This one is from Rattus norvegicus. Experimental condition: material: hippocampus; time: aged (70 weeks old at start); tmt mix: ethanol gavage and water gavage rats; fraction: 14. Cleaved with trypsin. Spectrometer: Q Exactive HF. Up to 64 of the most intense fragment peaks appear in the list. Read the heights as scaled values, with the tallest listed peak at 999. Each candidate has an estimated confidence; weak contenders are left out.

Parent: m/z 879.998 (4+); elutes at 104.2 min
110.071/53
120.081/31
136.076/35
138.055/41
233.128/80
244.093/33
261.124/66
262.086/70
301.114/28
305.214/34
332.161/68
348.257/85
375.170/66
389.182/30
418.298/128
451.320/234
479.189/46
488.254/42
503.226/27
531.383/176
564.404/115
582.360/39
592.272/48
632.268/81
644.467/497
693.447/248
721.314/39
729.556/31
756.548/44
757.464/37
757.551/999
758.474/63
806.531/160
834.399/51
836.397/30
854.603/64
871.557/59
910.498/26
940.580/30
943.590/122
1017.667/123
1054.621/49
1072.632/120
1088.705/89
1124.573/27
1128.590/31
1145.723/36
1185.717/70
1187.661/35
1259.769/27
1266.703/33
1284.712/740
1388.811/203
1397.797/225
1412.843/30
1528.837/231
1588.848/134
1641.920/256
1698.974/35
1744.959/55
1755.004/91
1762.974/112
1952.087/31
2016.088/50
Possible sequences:
* [TMTpro]-ILLLPYAGNELNM[Oxidation]IIMLPDEHIELK[TMTpro]: very high
PTMs: a TMTpro tag on the N-terminus, oxidation on M13 and a TMTpro tag on K25
Molecular formula: C149[13C]14H268N32[15N]4O44S2
Matched intensity: 88%
Bond coverage: 23 of 24
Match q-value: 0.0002
From protein: Serpin B6 (Serpinb6a, A0ABK0LM84)
Protein positions: 284-308
Taxon: Rattus norvegicus
Neutral mass: 3515.963 Da
Stretches of unproven order: N12-M13
Ions assigned:
mz,ion
110.071,H immonium
136.076,Y immonium
233.128,internal PY-28
244.093,internal NE
261.124,internal PY
262.086,internal NM[Oxidation]
301.114,internal GNE
305.214,intact tag
332.161,internal PYA
375.170,internal LNM[Oxidation]
389.182,internal PYAG
418.298,b1
451.320,y1
479.189,internal PDEH
488.254,internal LNM[Oxidation]I
503.226,internal PYAGN
531.383,b2
564.404,y2
592.272,internal PDEHI
632.268,internal PYAGNE
644.467,b3
693.447,y3
721.314,internal PDEHIE
729.556,a4
757.551,b4
806.531,y4
854.603,b5
943.590,y5
1017.667,b6
1054.621,y6-18
1072.632,y6
1088.705,b7
1145.723,b8
1187.661,y7
1259.769,b9
1266.703,y8-18
1284.712,y8
1388.811,b10
1397.797,y9
1528.837,y10
1641.920,y11
1698.974,b13-64
1744.959,b13-18
1755.004,y12
1762.974,b13
1952.087,y14-64
2016.088,y14